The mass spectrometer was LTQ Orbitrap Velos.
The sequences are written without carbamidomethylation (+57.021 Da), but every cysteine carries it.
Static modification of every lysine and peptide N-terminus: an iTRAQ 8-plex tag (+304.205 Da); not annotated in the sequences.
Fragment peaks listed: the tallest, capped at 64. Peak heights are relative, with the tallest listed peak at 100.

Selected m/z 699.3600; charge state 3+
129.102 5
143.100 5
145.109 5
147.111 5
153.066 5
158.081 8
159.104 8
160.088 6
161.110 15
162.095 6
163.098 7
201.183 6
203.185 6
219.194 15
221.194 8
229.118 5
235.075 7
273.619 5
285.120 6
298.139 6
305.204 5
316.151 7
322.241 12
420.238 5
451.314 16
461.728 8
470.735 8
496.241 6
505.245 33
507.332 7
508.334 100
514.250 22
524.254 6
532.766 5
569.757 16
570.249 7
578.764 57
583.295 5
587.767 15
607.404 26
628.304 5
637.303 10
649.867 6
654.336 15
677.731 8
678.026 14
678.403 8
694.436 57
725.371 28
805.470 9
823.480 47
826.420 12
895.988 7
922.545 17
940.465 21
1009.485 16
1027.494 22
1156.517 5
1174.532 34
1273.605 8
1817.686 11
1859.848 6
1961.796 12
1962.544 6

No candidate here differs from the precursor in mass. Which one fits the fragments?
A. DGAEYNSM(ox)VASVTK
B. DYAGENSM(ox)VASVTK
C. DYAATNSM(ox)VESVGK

C. In terms of matched b and y ions, the counts are 2 for A, 4 for B and 15 for C.

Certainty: high, 99%
Identified fragments: 229.12 (VE internal), 235.08 (SM(ox) internal), 298.14 (VES-H2O internal), 316.15 (VES internal), 420.24 (b1), 451.31 (y1), 508.33 (y2), 583.30 (b2), 607.40 (y3), 654.34 (b3), 678.03 (p-CH4SO+++), 694.44 (y4), 725.37 (b4), 805.47 (y5-H2O), 823.48 (y5), 826.42 (b5), 922.55 (y6), 940.47 (b6), 1009.49 (b7-H2O), 1027.49 (b7), 1156.52 (b8-H2O), 1174.53 (b8), 1273.61 (b9)